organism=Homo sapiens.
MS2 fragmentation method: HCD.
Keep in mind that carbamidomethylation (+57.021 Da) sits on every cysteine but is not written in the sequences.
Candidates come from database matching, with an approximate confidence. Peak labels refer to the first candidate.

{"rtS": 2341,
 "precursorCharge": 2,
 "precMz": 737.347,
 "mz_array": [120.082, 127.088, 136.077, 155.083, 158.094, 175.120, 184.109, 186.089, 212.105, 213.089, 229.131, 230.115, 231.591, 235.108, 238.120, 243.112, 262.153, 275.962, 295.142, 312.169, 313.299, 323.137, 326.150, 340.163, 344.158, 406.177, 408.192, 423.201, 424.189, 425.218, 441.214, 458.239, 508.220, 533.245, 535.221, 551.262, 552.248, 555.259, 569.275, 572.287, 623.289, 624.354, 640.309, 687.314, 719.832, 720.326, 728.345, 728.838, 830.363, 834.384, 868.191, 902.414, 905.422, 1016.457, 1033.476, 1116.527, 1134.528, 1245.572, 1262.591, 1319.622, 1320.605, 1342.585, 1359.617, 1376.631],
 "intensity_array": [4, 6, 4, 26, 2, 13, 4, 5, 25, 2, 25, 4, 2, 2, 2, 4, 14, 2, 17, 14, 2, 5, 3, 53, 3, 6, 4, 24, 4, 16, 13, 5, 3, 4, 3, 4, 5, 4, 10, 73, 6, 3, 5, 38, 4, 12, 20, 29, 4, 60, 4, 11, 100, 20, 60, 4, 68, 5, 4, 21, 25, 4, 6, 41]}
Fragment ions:
mz,ion
175.120,y1
262.153,y2
425.218,y3
572.287,y4
687.314,y5
834.384,y6
905.422,y7
1033.476,y8
1134.528,y9
1262.591,y10
1319.622,y11
1376.631,y12
155.083,b2
212.105,b3
340.163,b4
441.214,b5
569.275,b6
640.309,b7
902.414,b9
158.094,y1-NH3
408.192,y3-NH3
555.259,y4-NH3
1016.457,y8-NH3
1116.527,y9-H2O
1245.572,y10-NH3
1359.617,y12-NH3
323.137,b4-NH3
423.201,b5-H2O
424.189,b5-NH3
551.262,b6-H2O
552.248,b6-NH3
623.289,b7-NH3
127.088,a2
184.109,a3
312.169,a4
728.345,prec-H2O^2
728.838,prec-NH3^2
186.089,internal GQ
230.115,internal QT
243.112,internal GGQ
344.158,internal GGQT
120.082,Imm-F
136.077,Imm-Y
Top candidate: PGGQTQAFDFYSR
ID confidence: confident, 99%
Modifications: none
Formula: C66H92N18O21
Monoisotopic mass: 1472.6684 Da
Bonds covered: 12 of 12
Neutral mass: 1472.679 Da
Order not fixed by the main ion series: none